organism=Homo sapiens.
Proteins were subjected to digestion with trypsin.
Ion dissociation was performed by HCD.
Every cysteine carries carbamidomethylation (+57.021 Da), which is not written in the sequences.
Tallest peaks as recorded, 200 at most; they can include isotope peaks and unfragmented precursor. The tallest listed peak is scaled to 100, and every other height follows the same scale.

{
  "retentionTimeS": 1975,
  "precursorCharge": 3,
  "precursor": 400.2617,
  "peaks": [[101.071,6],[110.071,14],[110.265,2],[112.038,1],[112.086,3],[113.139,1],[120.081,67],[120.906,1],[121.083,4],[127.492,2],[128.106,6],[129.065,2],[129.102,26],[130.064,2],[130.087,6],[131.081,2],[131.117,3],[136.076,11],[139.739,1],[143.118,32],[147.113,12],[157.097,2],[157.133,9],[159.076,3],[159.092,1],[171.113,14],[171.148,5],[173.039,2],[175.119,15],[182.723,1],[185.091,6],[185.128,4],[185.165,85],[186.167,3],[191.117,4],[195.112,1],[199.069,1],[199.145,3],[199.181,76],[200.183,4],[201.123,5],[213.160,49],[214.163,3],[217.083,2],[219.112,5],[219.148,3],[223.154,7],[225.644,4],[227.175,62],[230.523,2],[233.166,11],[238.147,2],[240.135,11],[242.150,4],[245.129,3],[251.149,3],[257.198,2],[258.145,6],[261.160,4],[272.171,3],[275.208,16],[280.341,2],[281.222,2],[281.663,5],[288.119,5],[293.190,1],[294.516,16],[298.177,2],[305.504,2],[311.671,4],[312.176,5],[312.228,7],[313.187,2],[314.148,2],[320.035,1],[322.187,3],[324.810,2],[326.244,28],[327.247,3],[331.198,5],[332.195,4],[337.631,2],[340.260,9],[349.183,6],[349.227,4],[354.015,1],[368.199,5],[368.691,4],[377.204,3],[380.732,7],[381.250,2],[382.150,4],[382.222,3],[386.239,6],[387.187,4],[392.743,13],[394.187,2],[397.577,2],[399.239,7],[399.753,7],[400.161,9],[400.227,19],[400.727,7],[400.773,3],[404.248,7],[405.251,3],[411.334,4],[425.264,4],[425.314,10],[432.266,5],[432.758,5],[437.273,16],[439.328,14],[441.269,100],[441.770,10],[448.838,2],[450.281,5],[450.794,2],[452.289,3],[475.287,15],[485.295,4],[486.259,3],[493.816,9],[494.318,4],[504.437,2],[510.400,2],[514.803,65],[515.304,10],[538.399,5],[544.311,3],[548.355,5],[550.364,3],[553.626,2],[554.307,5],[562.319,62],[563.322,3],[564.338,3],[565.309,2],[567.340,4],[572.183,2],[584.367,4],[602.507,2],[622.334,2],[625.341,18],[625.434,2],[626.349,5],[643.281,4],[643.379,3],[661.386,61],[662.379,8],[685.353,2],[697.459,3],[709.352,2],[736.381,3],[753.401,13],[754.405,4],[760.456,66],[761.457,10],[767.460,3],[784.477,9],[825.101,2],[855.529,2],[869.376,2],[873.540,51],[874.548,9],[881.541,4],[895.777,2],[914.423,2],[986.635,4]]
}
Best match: VLILVVSAEKK (confidence 99%)
Modified residues: none
Calculated mass: 1197.7697 Da
Explained intensity: 42%
Protein: Diphosphomevalonate decarboxylase (MVD, P53602)
Observed mass: 1197.763 Da
Residues the ladder does not order: V1-L2
Ions assigned: 147.113 y1 +K, 275.208 y2 +K, 404.248 y3 +E, 475.287 y4 +A, 238.147 y4++, 562.319 y5 +S, 281.663 y5++, 661.386 y6 +V, 331.198 y6++, 760.456 y7 +V, 380.732 y7++, 873.540 y8 +L, 437.273 y8++, 493.816 y9++ +I, 213.160 b2 +VL, 326.244 b3 +I, 439.328 b4 +L, 538.399 b5 +V, 129.102 y1-H2O, 130.087 y1-NH3, 257.198 y2-H2O, 386.239 y3-H2O, 544.311 y5-H2O, 643.379 y6-H2O, 855.529 y8-H2O, 185.165 a2, 411.334 a4, 510.400 a5, 240.135 int. VSA-H2O, 258.145 int. VSA, 288.119 int. SAE, 312.228 int. LVV, 340.260 int. LIL, 387.187 int. VSAE, 425.314 int. ILVV, 186.167 a2 iso1, 214.163 b2 iso1, 327.247 b3 iso1, 405.251 y3 iso1, 494.318 y9++ iso1, 563.322 y5 iso1, 761.457 y7 iso1, 874.548 y8 iso1